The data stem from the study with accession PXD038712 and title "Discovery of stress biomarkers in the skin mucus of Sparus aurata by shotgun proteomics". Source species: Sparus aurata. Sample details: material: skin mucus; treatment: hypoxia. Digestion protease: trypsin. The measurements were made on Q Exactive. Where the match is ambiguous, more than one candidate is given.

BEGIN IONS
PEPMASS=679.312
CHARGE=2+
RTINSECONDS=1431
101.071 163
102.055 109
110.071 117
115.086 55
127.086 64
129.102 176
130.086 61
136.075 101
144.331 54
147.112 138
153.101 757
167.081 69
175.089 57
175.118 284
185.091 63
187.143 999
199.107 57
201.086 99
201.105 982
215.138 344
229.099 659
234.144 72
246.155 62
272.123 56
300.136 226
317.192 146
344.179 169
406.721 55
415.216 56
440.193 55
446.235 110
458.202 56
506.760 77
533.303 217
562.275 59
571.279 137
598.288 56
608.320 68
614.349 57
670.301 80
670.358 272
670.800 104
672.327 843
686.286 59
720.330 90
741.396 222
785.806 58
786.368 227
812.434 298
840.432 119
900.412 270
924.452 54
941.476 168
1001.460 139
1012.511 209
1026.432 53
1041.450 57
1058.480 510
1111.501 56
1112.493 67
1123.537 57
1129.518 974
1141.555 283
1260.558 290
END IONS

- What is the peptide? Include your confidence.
  * PMAGTNNPEEAAR | firm

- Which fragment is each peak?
  102.055 -> immonium E, 175.118 -> y1, 201.086 -> int(EA), 201.105 -> a2, 229.099 -> b2, 246.155 -> y2, 272.123 -> int(EAA), 300.136 -> b3, 317.192 -> y3, 440.193 -> b5-H2O, 446.235 -> y4, 458.202 -> b5, 670.301 -> parent-H2O²⁺, 670.800 -> parent-NH3²⁺, 672.327 -> y6, 686.286 -> b7, 786.368 -> y7, 900.412 -> y8, 1001.460 -> y9, 1041.450 -> y10-NH3, 1058.480 -> y10, 1111.501 -> y11-H2O, 1112.493 -> y11-NH3, 1129.518 -> y11, 1260.558 -> y12